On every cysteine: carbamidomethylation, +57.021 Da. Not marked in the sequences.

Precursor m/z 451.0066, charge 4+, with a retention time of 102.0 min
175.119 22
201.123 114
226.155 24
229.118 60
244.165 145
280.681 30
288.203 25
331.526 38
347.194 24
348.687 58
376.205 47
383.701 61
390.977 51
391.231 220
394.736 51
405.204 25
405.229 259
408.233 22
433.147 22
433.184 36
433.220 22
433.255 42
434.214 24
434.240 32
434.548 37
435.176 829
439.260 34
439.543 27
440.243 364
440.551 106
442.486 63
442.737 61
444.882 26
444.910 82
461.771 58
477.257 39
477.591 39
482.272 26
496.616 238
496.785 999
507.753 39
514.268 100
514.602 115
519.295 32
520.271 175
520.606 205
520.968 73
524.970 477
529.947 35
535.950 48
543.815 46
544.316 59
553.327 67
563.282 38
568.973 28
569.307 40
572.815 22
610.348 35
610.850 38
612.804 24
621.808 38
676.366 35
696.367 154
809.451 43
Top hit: DLKPQNILLSYANRR
P(correct): 99%
Calculated monoisotopic mass: 1800.0006 Da
Precursor error: -1.8 ppm
Bonds covered: 8 of 14
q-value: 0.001
Species: Mus musculus
Identified fragments:
175.119  y1
201.123  a2
226.155  internal KP
229.118  b2
331.526  y8+++
348.687  b6++
383.701  y6++
405.229  b7++
440.243  y7++
461.771  b8++
482.272  y12+++
496.785  y8++
524.970  y13+++
544.316  y9-H2O++
553.327  y9++
610.348  y10++
610.850  y10++ 13C
696.367  b6
809.451  b7

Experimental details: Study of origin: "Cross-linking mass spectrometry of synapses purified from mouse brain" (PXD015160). The biological material was derived from Mus musculus. Conditions of this sample: material: hippocampal synaptosomes; treatment: DSSO cross-linking. The protein sample was treated with trypsin for digestion. The instrument in this experiment was LTQ Orbitrap; ions were fragmented by CID.